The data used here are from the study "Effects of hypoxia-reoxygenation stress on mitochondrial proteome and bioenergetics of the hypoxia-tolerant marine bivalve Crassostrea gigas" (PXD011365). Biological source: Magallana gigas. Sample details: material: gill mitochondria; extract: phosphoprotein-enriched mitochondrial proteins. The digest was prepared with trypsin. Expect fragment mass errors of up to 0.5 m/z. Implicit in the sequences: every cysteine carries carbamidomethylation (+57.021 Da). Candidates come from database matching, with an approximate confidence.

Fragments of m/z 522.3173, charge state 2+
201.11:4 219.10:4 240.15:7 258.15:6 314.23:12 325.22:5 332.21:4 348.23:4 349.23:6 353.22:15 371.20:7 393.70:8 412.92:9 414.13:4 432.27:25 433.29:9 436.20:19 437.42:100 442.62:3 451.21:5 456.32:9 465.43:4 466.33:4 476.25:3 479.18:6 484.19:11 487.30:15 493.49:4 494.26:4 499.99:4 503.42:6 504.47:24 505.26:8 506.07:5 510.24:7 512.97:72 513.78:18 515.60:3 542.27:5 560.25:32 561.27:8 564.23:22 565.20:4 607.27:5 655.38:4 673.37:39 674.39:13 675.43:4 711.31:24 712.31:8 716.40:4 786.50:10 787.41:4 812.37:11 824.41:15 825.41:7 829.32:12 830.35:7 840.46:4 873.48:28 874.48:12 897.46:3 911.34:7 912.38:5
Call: GISLLKPMGK - 99%
Modifications: none | Chemical formula: C47H86N12O12S | Monoisotopic mass: 1042.6209 Da | Share of listed intensity explained: 57% | Bond coverage: 7 of 9 | Precursor neutral mass: 1042.620 Da | Residues the ladder does not order: G1-I2, P7-M8
Peak labels:
201.11 4 n/a
219.10 4 n/a
240.15 7 b3-H2O
258.15 6 b3
314.23 12 n/a
325.22 5 n/a
332.21 4 n/a
348.23 4 n/a
349.23 6 n/a
353.22 15 b4-H2O
371.20 7 b4
393.70 8 y7 2+
412.92 9 n/a
414.13 4 n/a
432.27 25 y4
433.29 9 y4 iso1
436.20 19 n/a
437.42 100 y8 2+
442.62 3 n/a
451.21 5 n/a
456.32 9 a5
465.43 4 n/a
466.33 4 b5-H2O
476.25 3 n/a
479.18 6 n/a
484.19 11 b5
487.30 15 n/a
493.49 4 n/a
494.26 4 n/a
499.99 4 n/a
503.42 6 n/a
504.47 24 n/a
505.26 8 n/a
506.07 5 n/a
510.24 7 n/a
512.97 72 p-H2O 2+
513.78 18 n/a
515.60 3 n/a
542.27 5 y5-H2O
560.25 32 y5
561.27 8 y5 iso1
564.23 22 n/a
565.20 4 n/a
607.27 5 n/a
655.38 4 y6-H2O
673.37 39 y6
674.39 13 y6 iso1
675.43 4 n/a
711.31 24 n/a
712.31 8 n/a
716.40 4 n/a
786.50 10 y7
787.41 4 y7 iso1
812.37 11 n/a
824.41 15 n/a
825.41 7 n/a
829.32 12 n/a
830.35 7 n/a
840.46 4 b8
873.48 28 y8
874.48 12 y8 iso1
897.46 3 b9
911.34 7 n/a
912.38 5 n/a